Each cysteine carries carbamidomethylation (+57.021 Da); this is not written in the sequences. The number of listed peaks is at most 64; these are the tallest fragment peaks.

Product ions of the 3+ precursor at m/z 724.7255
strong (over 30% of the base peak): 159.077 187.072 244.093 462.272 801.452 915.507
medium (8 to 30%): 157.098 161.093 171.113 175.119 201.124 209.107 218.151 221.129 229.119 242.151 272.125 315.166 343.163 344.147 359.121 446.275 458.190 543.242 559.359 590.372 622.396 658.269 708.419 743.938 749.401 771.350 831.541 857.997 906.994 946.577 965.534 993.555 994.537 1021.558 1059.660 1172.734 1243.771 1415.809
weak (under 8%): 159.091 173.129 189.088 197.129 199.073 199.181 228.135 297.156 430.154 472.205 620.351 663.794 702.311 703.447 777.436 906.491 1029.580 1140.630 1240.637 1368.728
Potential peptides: {"DAGVDIDAGDALIDKIKPFAK": "99%"}
Modified residues: none
Elemental formula: C97H158N24O32
Precursor error: +3.3 ppm
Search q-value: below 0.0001
Residues the ladder does not order: D1-A2, G9-D10, P18-F19, A20-K21
Fragment annotation: 244.093 -> b_3, 915.507 -> y_17^2, 801.452 -> y_15^2, 159.077 -> a_2, 462.272 -> y_4, 187.072 -> b_2, 743.938 -> y_14^2, 201.124 -> y_2-17, 1059.660 -> y_9, 315.166 -> a_4, 946.577 -> y_8, 272.125 -> internal-GVD, 857.997 -> y_16^2, 343.163 -> b_4, 708.419 -> y_13^2, 993.555 -> y_19^2, 622.396 -> y_11^2, 590.372 -> y_5, 344.147 -> internal-DID, 1172.734 -> y_10, 458.190 -> b_5, 229.119 -> internal-DI, 157.098 -> internal-GV, 218.151 -> y_2, 359.121 -> internal-DAGD, 831.541 -> y_7, 906.994 -> y_17-17^2, 1243.771 -> y_11, 906.491 -> y_17-18^2, 703.447 -> y_6, 228.135 -> internal-AGV

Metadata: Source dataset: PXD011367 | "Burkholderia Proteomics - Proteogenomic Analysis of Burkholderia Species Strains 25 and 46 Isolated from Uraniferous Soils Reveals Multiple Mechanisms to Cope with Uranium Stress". Sample origin: Burkholderia sp. H5.7(2011). Sample conditions: strain: SRS-46; genome: SAMN08567954; material: cells; treatment: untreated (no uranium); dose: 0 µM uranium; time: 1 day; medium: 4 M medium with 0.04% yeast extract. Protease for the digest: trypsin. The peptides were measured on Q Exactive.